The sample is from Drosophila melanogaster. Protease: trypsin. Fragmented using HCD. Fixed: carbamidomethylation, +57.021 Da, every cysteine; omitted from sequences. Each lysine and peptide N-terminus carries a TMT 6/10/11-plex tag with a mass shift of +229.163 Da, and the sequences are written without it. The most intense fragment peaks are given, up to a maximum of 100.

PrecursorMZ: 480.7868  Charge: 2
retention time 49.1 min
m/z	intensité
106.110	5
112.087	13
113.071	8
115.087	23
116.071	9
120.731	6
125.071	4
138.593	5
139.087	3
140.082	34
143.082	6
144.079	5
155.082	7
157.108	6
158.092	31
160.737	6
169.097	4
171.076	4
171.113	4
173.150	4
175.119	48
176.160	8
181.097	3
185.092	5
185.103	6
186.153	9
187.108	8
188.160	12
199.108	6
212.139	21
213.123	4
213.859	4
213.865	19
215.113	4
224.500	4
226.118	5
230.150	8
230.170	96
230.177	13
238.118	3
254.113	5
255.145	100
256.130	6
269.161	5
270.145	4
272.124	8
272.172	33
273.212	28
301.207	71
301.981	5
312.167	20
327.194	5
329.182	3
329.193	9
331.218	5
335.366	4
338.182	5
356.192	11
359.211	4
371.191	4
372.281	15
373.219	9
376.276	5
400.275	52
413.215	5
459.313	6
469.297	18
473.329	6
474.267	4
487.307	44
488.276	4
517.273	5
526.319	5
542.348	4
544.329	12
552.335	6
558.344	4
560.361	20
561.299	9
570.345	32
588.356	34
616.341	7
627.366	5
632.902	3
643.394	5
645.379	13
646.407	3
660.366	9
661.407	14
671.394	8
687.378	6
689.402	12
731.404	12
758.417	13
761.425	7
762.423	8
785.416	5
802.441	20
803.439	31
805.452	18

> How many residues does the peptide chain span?
Peptide length = 7 residues.

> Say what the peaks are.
{"y1 +R": 175.12, "y2 +P": 272.17, "y3 +T": 373.22, "y4 +T": 474.27, "y5 +S": 561.30, "y6 +V": 660.37, "b1 +A": 301.21, "b2 +V": 400.28, "b3 +S": 487.31, "b4 +T": 588.36, "b5 +T": 689.40, "y1-H2O": 157.11, "y1-NH3": 158.09, "y2-NH3": 255.15, "y3-NH3": 356.19, "b3-H2O": 469.30, "b4-H2O": 570.35, "b5-H2O": 671.39, "a1": 273.21, "a2": 372.28, "a3": 459.31, "a4": 560.36, "a5": 661.41, "internal VS-H2O": 169.10, "internal TP-CO": 171.11, "internal TP-H2O": 181.10, "internal VS": 187.11, "internal TP": 199.11, "imm R-NH3": 112.09, "tag ion": 230.17}

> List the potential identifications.
1. AVSTTPR - firm

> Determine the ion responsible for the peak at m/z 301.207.
m/z 301.207 is due to b1, that is, the first residue (A), charge 1+.

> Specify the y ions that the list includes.
y1, y2, y3, y4, y5 and y6.